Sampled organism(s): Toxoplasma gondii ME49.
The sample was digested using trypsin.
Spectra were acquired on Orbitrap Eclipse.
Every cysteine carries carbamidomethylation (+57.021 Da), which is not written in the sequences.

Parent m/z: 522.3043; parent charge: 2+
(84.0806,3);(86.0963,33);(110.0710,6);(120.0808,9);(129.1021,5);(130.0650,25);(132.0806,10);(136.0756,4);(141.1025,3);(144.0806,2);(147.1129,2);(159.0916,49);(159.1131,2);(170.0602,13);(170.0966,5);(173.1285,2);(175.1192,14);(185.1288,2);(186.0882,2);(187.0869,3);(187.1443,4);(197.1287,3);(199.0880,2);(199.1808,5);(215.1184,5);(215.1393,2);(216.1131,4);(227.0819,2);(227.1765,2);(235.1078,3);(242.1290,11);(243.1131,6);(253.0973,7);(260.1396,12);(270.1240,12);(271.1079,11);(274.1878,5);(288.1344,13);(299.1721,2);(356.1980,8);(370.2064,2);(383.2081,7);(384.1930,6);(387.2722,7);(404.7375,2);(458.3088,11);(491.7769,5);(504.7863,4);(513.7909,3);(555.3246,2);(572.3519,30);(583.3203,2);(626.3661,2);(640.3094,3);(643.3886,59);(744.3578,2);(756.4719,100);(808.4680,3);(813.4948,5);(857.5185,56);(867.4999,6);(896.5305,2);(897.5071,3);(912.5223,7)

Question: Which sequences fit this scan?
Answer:
1. WTLANALVR | 99%

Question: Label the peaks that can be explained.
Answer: y1 at 175.1192; y2 at 274.1878; y3 at 387.2722; y4 at 458.3088; y5 at 572.3519; y6 at 643.3886; y7 at 756.4719; y8 at 857.5185; b2 at 288.1344; y5-NH3 at 555.3246; y6-NH3 at 626.3661; b2-H2O at 270.1240; b3-H2O at 383.2081; b6-NH3 at 640.3094; a2 at 260.1396; precursor-NH3++ at 513.7909; internal-LA at 185.1288; internal-AN at 186.0882; internal-TL-CO at 187.1443; internal-TL-H2O at 197.1287; internal-TL at 215.1393; internal-LAN at 299.1721; internal-LANA at 370.2064; L/I immonium at 86.0963; W immonium at 159.0916